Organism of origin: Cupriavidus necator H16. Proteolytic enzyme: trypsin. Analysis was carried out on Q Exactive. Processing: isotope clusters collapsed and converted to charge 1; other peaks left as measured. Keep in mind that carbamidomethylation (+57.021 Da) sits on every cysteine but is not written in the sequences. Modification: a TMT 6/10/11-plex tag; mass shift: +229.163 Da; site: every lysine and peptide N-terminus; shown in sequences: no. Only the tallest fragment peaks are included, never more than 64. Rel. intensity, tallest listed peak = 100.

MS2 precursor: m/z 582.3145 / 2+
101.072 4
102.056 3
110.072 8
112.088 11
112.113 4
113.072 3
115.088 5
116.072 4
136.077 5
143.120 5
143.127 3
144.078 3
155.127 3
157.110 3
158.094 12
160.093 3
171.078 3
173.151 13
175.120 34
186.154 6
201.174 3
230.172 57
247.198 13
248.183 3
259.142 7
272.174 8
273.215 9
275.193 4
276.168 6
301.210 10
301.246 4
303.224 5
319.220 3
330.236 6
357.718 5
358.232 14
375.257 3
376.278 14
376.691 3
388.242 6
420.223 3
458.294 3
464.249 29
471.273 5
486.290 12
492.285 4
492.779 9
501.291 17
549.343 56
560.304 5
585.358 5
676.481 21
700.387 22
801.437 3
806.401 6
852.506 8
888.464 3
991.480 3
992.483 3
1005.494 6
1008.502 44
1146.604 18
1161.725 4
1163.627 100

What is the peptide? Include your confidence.
QQVDTSTR
Match confidence: near certain
Competing matches: none

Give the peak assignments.
175.120 (y1), 276.168 (y2), 464.249 (y4), 806.401 (y7), 358.232 (b1), 486.290 (b2), 585.358 (b3), 700.387 (b4), 801.437 (b5), 888.464 (b6), 157.110 (y1-H2O), 158.094 (y1-NH3), 259.142 (y2-NH3), 330.236 (a1), 458.294 (a2), 1163.627 (precursor), 101.072 (Q immonium), 112.088 (R-NH3 immonium), 230.172 (intact tag)